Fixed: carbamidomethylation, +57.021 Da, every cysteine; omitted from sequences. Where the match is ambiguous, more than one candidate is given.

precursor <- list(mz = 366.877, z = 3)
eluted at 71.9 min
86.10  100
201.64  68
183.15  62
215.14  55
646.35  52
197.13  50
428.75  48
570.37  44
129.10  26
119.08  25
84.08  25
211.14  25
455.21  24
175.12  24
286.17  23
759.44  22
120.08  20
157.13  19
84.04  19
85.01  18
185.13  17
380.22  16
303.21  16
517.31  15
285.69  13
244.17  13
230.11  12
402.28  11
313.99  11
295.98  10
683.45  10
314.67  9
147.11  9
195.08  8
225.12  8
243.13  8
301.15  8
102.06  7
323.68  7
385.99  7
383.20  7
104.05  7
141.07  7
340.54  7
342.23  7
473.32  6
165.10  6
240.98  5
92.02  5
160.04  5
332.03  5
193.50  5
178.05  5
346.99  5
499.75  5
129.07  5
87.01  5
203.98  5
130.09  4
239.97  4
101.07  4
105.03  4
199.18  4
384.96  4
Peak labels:
175.12	y1+ +R
303.21	y2+ +K
402.28	y3+ +V
201.64	y3++
517.31	y4+ +D
646.35	y5+ +E
323.68	y5++
759.44	y6+ +I
380.22	y6++
428.75	y7++ +P
286.17	y7+++
243.13	b2+ +EL
314.67	y5-H2O++
225.12	b2-H2O+
102.06	a1+
215.14	a2+
183.15	int LP-CO
211.14	int LP
455.21	int PIED
84.04	imm E-H2O
84.08	imm K-NH3
86.10	imm L/I
Call: ELPIEDVKR
Conf.: secure, 99%
Mods: none | Formula: C48H83N13O16 | Monoisotopic mass: 1097.6081 Da | Explained intensity: 59% | Backbone bonds with an ion: 7 of 8 | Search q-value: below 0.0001 | Order not shown by the fragments: E1-L2

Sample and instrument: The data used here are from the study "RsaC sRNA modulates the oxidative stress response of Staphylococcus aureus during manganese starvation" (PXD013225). The biological material was derived from Staphylococcus aureus. Cytoplasmic protein extracts from cells grown 6 h, trypsin digestion, label-free spectral count nanoLC-MS/MS (TripleTOF 5600 or Q Exactive), in triplicate. Sample details: material: cytoplasmic proteins; method: label-free nanoLC-MS/MS. Proteins were subjected to digestion with trypsin.